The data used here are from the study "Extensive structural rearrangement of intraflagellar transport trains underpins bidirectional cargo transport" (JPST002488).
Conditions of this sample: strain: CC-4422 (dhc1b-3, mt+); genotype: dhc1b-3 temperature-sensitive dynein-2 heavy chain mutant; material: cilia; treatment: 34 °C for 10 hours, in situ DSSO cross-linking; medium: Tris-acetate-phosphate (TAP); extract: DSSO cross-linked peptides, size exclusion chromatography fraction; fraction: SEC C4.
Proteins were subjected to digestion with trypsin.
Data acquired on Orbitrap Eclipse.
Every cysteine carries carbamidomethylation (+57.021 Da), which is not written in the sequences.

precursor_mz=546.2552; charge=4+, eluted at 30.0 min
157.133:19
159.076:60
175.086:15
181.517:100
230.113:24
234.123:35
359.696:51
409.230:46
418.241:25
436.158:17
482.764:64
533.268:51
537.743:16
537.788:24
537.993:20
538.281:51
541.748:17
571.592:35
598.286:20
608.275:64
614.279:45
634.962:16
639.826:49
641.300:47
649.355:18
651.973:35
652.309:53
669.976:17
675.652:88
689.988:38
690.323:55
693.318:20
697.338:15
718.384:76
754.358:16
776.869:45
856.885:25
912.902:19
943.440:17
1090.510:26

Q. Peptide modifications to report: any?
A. No modification to report.

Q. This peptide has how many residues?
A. 19 residues in total.

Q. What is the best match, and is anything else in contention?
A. NFEHFNDGEQFVGKDTAAR
Assignment confidence: 99%

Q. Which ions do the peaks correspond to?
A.
a2: 234.123
y7++: 359.696
y8++: 409.230
y4: 418.241
y9++: 482.764
y5: 533.268
y10-H2O++: 537.788
y10-NH3++: 538.281
p-H2O++++: 541.748
y12++: 639.826
y18+++: 689.988
y18+++ M+1: 690.323
y13++: 697.338
y7: 718.384
y14++: 754.358

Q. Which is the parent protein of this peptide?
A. phosphoenolpyruvate carboxykinase (ATP) (CHLRE_02g141400v5, A8J0N7), residues 567 to 585.